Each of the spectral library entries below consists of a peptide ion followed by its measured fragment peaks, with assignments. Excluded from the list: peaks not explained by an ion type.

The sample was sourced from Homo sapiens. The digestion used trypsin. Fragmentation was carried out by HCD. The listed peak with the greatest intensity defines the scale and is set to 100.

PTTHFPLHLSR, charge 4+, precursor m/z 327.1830
110.072	100	immonium H
120.081	84	immonium F
175.120	29	y1
251.150	10	int. LH
256.651	35	y4^2
262.152	18	y2
285.135	8	int. HF
336.191	9	y8^3
361.719	25	y6^2
375.235	33	y3
409.221	9	a4
437.214	12	b4
512.296	27	y4
625.381	9	y5
722.429	13	y6
How sure: 99%